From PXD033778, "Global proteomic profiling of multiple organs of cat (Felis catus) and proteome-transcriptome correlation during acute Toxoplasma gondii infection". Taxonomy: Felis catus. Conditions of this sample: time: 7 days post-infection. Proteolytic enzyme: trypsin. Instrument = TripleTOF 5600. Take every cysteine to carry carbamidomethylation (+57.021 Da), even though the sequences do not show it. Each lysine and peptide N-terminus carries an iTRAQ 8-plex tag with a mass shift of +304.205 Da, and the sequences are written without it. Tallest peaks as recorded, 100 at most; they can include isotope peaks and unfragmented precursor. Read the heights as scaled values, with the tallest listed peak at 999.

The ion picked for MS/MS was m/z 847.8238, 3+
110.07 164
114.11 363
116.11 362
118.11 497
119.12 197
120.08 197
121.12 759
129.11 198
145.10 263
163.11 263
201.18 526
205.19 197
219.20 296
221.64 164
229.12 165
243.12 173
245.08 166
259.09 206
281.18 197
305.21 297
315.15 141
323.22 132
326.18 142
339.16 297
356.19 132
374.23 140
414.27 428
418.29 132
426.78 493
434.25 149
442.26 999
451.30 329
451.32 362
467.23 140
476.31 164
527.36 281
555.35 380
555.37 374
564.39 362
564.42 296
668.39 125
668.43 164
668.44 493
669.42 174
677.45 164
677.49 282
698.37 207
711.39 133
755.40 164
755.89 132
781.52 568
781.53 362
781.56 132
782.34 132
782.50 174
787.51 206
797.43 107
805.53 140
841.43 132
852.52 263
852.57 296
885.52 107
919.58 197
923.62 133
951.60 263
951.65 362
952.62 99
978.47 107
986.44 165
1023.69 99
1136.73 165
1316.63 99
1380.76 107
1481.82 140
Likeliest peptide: HILLAVANDEELNQLLK
How sure: almost certain, 99%
Modifications: only the fixed ones
Chemical formula: C100[13C]14H193N29[15N]2O33
Precursor mass error: -11.5 ppm
Intensity explained: 45%
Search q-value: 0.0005
Order taken from the database: A7-N8, D9-E10, N13-Q14
Assigned peaks: [(451.32, "y1 +K"), (677.49, "y3 +LL"), (919.58, "y5 +NQ"), (442.26, "b1 +H"), (221.64, "b1^2"), (555.37, "b2 +I"), (668.44, "b3 +L"), (781.53, "b4 +L"), (852.57, "b5 +A"), (426.78, "b5^2"), (476.31, "b6^2 +V"), (1136.73, "b8 +AN"), (1380.76, "b10 +DE"), (755.40, "b11^2 +E"), (414.27, "a1"), (527.36, "a2"), (356.19, "int(LNQ)"), (110.07, "Imm-H"), (305.21, "tag ion"), (114.11, "reporter ion"), (116.11, "reporter ion"), (118.11, "reporter ion"), (119.12, "reporter ion"), (121.12, "reporter ion")]